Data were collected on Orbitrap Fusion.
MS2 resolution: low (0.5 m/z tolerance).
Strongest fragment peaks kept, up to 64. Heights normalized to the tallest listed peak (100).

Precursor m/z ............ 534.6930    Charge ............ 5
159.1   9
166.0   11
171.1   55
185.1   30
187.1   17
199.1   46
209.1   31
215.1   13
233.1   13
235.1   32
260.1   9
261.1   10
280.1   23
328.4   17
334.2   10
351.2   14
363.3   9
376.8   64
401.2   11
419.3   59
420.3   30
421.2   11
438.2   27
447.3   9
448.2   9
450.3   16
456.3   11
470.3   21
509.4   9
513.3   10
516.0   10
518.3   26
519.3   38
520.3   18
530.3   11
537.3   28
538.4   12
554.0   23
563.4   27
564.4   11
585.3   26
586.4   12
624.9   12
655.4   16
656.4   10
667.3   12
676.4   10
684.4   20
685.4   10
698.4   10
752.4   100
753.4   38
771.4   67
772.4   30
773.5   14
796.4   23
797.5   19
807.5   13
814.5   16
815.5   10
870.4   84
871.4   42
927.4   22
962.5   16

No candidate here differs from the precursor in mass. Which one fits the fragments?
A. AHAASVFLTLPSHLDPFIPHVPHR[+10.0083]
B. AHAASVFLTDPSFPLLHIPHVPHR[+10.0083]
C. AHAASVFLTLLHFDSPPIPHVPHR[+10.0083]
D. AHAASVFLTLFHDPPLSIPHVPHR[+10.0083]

Best fit: C
b and y ions matched in the spectrum: 19 for A, 18 for B, 23 for C and 19 for D.

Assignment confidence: near certain
Annotation: 185.1 y1 | 419.3 y3 | 518.3 y4 | 655.4 y5 | 328.4 y5++ | 752.4 y6 | 376.8 y6++ | 962.5 y8 | 530.3 y9++ | 209.1 b2 | 280.1 b3 | 351.2 b4 | 438.2 b5 | 537.3 b6 | 684.4 b7 | 401.2 y3-H2O | 519.3 b6-H2O | 870.4 a9 | 538.4 b6 isotope | 685.4 b7 isotope | 753.4 y6 isotope